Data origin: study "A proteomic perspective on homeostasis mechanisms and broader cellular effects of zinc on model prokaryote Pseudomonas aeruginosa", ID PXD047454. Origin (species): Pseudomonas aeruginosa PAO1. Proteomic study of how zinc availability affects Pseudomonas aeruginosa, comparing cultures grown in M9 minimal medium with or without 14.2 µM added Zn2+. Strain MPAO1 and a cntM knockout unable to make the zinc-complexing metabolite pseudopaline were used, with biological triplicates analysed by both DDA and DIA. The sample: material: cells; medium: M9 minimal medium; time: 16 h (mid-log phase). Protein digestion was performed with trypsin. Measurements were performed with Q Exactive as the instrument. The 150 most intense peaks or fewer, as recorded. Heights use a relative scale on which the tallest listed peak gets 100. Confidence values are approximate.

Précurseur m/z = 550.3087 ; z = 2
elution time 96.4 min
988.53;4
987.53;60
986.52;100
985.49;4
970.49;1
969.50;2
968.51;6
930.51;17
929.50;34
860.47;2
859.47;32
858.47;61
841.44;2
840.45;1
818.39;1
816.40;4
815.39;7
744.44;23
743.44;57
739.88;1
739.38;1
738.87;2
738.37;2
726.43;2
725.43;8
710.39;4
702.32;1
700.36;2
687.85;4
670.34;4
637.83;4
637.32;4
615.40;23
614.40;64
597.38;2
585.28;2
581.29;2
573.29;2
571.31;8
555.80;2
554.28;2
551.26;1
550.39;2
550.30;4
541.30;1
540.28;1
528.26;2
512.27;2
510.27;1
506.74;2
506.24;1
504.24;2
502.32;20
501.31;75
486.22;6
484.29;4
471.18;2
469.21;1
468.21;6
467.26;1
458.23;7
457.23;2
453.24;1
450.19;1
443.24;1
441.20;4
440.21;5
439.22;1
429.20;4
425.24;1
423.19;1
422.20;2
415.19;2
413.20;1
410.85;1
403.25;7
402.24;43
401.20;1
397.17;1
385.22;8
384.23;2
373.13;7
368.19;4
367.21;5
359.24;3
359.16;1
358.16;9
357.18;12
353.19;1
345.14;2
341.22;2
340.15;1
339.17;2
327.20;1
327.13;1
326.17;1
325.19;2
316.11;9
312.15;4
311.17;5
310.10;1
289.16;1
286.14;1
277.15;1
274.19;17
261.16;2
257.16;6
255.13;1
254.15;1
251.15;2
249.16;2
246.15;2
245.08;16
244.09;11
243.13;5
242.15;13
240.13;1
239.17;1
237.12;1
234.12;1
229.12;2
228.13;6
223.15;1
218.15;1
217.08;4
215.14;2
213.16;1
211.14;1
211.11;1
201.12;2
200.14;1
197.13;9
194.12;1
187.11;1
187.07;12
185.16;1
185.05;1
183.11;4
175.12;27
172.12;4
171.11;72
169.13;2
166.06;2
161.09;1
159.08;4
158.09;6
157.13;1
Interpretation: LGADELVQVR (0.99)
Monoisotopic mass: 1098.6033 Da | Error: -0.4 ppm | Matched intensity: 84% | Cleavages seen: 9 of 9 | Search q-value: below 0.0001 | Source protein: Glucokinase (glk, Q9HZ46) | Position in protein: 120-129 | Measured neutral mass: 1098.603 Da
What each peak is: y1-NH3 at 158.09, AD-CO internal at 159.08, b2 at 171.11, b2 M+1 at 172.12, y1 at 175.12, LV-CO internal at 185.16, AD internal at 187.07, VQ-CO internal at 200.14, LV internal at 213.16, EL-CO internal at 215.14, DE-CO internal at 217.08, VQ internal at 228.13, b3 at 242.15, EL internal at 243.13, GAD internal at 244.09, DE internal at 245.08, y2-NH3 at 257.16, y2 at 274.19, ADE internal at 316.11, VQV internal at 327.20, b4-H2O at 339.17, DEL-H2O internal at 340.15, LVQ internal at 341.22, b4 at 357.18, DEL internal at 358.16, DEL internal M+1 at 359.16, GADE internal at 373.13, y3-H2O at 384.23, y3-NH3 at 385.22, y3 at 402.24, y3 M+1 at 403.25, ADEL internal at 429.20, DELV internal at 457.23, b5-H2O at 468.21, b5-H2O M+1 at 469.21, y4-NH3 at 484.29, b5 at 486.22, y4 at 501.31, y4 M+1 at 502.32, prec-H2O++ at 541.30, prec++ at 550.30, b6-H2O at 581.29, y5-NH3 at 597.38, y5 at 614.40, y5 M+1 at 615.40, y6-H2O at 725.43, y6-H2O M+1 at 726.43, y6 at 743.44, y6 M+1 at 744.44, y7-H2O at 840.45, y7-NH3 at 841.44, y7 at 858.47, y7 M+1 at 859.47, y7 M+2 at 860.47, y8 at 929.50, y8 M+1 at 930.51, y9-H2O at 968.51, y9-NH3 at 969.50, y9-NH3 M+1 at 970.49, y9 at 986.52, y9 M+1 at 987.53, y9 M+2 at 988.53